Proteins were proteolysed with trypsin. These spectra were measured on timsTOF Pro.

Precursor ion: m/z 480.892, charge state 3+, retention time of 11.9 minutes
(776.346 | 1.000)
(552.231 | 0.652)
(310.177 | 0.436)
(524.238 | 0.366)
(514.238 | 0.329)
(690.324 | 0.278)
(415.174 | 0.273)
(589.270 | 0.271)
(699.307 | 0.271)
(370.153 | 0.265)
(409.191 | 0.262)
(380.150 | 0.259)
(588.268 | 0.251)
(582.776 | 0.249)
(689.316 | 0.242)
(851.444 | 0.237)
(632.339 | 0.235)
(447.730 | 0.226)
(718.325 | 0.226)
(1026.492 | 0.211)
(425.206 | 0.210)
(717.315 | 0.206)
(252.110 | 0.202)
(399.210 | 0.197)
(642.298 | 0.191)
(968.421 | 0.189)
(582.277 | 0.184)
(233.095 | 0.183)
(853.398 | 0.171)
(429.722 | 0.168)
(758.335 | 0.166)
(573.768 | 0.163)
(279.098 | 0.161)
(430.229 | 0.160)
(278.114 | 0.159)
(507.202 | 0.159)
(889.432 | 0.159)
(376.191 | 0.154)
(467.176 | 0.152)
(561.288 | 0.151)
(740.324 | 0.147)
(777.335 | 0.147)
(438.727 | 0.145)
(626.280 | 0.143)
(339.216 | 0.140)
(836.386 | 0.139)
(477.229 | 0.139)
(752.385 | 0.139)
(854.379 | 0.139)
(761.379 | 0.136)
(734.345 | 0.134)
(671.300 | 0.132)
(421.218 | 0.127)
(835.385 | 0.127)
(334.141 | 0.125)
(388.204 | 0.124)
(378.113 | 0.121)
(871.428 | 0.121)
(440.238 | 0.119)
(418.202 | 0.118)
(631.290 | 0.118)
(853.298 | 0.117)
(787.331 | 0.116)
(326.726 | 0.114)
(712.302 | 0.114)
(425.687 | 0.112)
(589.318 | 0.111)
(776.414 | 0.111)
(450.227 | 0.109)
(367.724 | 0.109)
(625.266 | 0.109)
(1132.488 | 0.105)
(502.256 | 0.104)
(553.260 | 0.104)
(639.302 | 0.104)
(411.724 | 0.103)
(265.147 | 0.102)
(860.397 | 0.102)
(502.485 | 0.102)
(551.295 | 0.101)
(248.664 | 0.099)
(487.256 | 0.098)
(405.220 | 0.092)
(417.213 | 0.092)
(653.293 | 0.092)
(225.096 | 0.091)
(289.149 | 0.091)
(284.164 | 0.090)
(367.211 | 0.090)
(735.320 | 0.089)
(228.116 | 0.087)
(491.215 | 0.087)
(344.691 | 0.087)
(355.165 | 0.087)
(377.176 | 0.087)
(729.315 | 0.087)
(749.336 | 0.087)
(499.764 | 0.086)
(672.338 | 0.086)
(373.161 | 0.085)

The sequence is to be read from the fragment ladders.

Precursor at m/z 480.892 and 3+, hence neutral mass 1439.654 Da.

y ladder, starting at 19.018 for water plus a proton, read from the C-terminus:
y2 310.177: +291.159 = possibly K + Y (order not shown)
y3 425.206: +115.029 = D
y4 588.268: +163.062 = Y
y5 689.316: +101.048 = T
y6 776.346: +87.030 = S
y7 889.432: +113.086 = L/I
y8 1026.492: +137.060 = H
From the last y ion up to MH+: 414.17 = a gap, not read here

From the N-terminus, the b series, with one proton (1.007) as its origin:
b2 278.114: +277.107 = possibly N + Y (order not shown)
b3 415.174: +137.060 = H
b4 552.231: +137.057 = H
b(n) 853.398: +301.167 = a gap, not read here

Partial sequence: <gap 277.107>HHLSTYD<gap 291.159>. L is written for L/I.

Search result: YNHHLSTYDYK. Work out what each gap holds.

- YN: calculated 277.106, observed 277.107
- YK: calculated 291.158, observed 291.159
The peptide's calculated mass is 1439.647 Da.

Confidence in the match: very high, 99%
Annotated peaks: 278.114: b2+, 310.177: y2+, 415.174: b3+, 425.206: y3+, 467.176: int STYD, 502.256: int NHHL, 524.238: a4+, 552.231: b4+, 573.768: y9-NH3++, 582.277: y9++, 582.776: y9++ iso1, 588.268: y4+, 639.302: y10++, 671.300: y5-H2O+, 689.316: y5+, 734.345: b6-H2O+, 735.320: b6-NH3+, 758.335: y6-H2O+, 776.346: y6+, 835.385: b7-H2O+, 853.398: b7+, 871.428: y7-H2O+, 889.432: y7+, 1026.492: y8+